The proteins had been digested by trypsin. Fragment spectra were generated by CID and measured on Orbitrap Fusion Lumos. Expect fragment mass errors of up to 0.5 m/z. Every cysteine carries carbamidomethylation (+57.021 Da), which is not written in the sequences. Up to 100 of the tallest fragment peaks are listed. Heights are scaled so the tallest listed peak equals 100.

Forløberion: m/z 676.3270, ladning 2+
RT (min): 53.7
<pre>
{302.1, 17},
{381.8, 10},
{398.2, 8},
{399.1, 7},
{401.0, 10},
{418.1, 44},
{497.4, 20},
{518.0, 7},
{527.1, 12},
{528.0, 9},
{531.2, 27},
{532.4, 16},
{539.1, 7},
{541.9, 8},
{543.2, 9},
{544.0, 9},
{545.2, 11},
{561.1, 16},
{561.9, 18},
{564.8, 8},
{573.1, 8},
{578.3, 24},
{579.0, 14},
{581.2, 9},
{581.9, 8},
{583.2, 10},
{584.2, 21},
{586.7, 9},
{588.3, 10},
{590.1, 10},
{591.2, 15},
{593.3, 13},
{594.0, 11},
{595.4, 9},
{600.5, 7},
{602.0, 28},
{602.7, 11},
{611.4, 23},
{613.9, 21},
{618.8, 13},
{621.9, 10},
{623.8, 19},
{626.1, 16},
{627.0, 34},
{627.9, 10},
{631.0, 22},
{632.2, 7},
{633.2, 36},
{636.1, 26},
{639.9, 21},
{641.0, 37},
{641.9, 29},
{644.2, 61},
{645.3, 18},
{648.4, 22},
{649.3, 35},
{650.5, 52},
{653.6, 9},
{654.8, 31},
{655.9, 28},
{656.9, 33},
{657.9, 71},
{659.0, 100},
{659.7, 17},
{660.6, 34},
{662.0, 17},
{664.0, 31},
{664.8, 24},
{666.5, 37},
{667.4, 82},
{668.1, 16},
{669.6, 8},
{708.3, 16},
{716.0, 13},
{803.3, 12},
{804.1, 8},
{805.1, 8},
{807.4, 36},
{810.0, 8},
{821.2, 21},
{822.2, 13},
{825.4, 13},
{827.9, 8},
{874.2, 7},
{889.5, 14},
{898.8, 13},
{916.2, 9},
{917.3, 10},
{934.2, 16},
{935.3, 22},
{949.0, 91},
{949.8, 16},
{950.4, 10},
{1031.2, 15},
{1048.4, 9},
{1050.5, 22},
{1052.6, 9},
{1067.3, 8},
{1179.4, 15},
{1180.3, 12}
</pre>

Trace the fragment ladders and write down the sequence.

The 2+ precursor ion, m/z 676.3270, has neutral mass 1350.639 Da.

y series, C-terminal residue first, counted from water plus a proton (19.018):
y(n) 418.1: +399.1 = unidentified residues
y(n) 531.2: +113.1 = L/I
y(n) 644.2: +113.0 = L/I
y(n) 807.4: +163.2 = Y
y(n) 935.3: +127.9 = K/Q
y(n) 1050.5: +115.2 = D
y(n) 1179.4: +128.9 = E
Subtract the last y ion from the whole peptide (MH+): 172.2 = possibly A + T, or D + G

Reading the b ions from the N-terminus, with a proton (1.007) as the start:
b(n) 302.1: +301.1 = possibly D + W
b(n) 545.2: +243.1 = possibly D + K/Q, or E + N, or G + W, or R + S
b(n) 708.3: +163.1 = Y
b(n) 821.2: +112.9 = L/I
b(n) 934.2: +113.0 = L/I
b(n) 1048.4: +114.2 = N
Remainder from the last b ion to MH+ minus water: 285.2 = possibly E + R, or V + W

From these steps alone: (172.2 Da)ED(K/Q)YLLN(285.2 Da). Any L could be I.

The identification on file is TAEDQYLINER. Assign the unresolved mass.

The gap of 172.2 is TA, calculated 172.085.
The gap of 285.2 is ER, calculated 285.144.
The peptide's calculated mass is 1350.642 Da.

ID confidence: 99%
Peak identities: 418.1 [y3], 531.2 [y4], 644.2 [y5], 807.4 [y6], 935.3 [y7], 1050.5 [y8], 1179.4 [y9], 302.1 [b3], 545.2 [b5], 708.3 [b6], 821.2 [b7], 934.2 [b8], 1048.4 [b9], 527.1 [b5-H2O], 803.3 [b7-H2O], 917.3 [b8-NH3 or y7-H2O], 667.4 [prec-H2O 2+], 645.3 [y5 iso1], 804.1 [b7-H2O iso1], 822.2 [b7 iso1], 1180.3 [y9 iso1]